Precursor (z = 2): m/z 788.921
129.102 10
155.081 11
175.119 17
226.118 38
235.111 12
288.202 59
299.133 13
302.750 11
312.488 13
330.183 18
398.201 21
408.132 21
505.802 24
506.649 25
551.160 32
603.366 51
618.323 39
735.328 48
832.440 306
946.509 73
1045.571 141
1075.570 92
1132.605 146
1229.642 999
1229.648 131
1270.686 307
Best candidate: FSLPGSGVTLSQDLR
Confidence: very high
Molecular formula: C69H113N19O23 | Explained intensity: 32% | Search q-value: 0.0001 | Protein: Radial spoke head protein 9 homolog (RSP9, Q27YU5) | Protein's organism: Chlamydomonas reinhardtii
Marked peaks:
175.119	y1
288.202	y2
618.323	y5
832.440	y7
1075.570	y10
1132.605	y11
1229.648	y12
235.111	b2
330.183	b3-H2O
299.133	int(PGSG)
398.201	int(PGSGV)

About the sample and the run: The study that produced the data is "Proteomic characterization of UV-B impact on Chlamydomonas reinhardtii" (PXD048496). Sampled organism(s): Chlamydomonas reinhardtii. Sample details: material: cells, membrane-enriched pellet; treatment: UV-B; time: 16 h; medium: High Salt Medium. Protease: trypsin. Measurements were performed with Q Exactive HF as the instrument.